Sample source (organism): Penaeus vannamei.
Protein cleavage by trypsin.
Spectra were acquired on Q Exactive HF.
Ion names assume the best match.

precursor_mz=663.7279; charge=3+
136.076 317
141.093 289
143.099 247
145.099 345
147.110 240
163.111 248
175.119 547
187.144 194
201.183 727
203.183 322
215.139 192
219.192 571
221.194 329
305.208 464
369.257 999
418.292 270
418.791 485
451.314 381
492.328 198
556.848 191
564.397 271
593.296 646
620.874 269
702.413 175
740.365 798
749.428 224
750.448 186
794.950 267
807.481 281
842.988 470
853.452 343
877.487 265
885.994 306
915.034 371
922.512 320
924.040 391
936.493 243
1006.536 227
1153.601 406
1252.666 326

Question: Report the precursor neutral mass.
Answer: The value is 1988.162 Da, the product of (m/z − 1.00728) and 3.

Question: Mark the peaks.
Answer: y1 +R (175.119) | y6 (749.428) | y7 +Q (877.487) | y8 +E (1006.536) | y9 +F (1153.601) | y10 +V (1252.666) | b1^2 +[iTRAQ8plex]-K[iTRAQ8plex] (369.257) | b2^2 +V (418.791) | b3^2 +F (492.328) | b4^2 +E (556.848) | b5^2 +Q (620.874) | b6^2 +Y (702.413) | b8^2 +AN (794.950) | b9-NH3^2 (842.988) | immonium Y (136.076)

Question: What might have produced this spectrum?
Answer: [iTRAQ8plex]-K[iTRAQ8plex]VFEQYANILR
P(correct): 0.99

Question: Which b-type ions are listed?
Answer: b1, b2, b3, b4, b5, b6 and b8.